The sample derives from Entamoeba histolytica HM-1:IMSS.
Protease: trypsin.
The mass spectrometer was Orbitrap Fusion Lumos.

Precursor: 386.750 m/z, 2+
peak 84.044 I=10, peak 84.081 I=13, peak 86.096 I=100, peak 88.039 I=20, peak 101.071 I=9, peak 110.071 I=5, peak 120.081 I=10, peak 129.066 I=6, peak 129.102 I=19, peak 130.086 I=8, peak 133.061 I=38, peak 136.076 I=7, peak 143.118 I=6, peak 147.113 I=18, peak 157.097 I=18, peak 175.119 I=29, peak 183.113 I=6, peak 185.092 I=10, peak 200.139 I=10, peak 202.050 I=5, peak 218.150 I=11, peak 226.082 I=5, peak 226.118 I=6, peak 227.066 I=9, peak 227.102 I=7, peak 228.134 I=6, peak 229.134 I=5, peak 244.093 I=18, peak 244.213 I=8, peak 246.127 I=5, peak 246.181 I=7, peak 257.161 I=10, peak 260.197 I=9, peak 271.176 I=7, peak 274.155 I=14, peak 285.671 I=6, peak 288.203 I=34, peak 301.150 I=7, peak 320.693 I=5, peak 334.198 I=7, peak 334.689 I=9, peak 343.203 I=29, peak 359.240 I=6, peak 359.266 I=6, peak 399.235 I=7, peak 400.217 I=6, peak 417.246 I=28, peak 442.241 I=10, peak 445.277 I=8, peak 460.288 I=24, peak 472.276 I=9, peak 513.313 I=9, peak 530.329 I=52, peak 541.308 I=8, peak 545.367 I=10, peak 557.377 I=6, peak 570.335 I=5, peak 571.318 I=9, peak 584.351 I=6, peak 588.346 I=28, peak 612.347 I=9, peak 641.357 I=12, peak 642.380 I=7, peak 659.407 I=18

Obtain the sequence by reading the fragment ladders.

The uncharged mass of the precursor at m/z 386.750 (2+) is 771.485 Da.

We read the y series from the C-terminus, starting from water plus a proton (19.018):
y1 147.113: +128.095 = K
y2 260.197: +113.084 = L/I
y3 359.266: +99.069 = V
y5 545.367: +186.101 = maybe S + V; order not shown
y6 659.407: +114.040 = N
From: last y ion; to: whole peptide (MH+); difference: 113.09 = L/I

The steps fix LN[186.101 Da]VLK, where a mass stands for residues that they leave open. L stands for leucine or isoleucine, which have the same mass.

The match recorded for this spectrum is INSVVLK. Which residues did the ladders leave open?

- SV: calculated 186.100, observed 186.101
The whole peptide comes to 771.485 Da, against 771.485 measured.

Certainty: fairly high
Labelled peaks: 147.113 is y1; 260.197 is y2; 359.266 is y3; 545.367 is y5; 659.407 is y6; 228.134 is b2; 129.102 is y1-H2O; 130.086 is y1-NH3; 642.380 is y6-NH3; 200.139 is a2; 301.150 is internal NSV; 400.217 is internal NSVV; 84.081 is imm. K-NH3; 86.096 is imm. L/I
Probable co-eluting peptide: IRDGVAVNIAK [z=3] - 218.150 is y2; 442.241 is b4; 445.277 is y4; 541.308 is b5; 612.347 is b6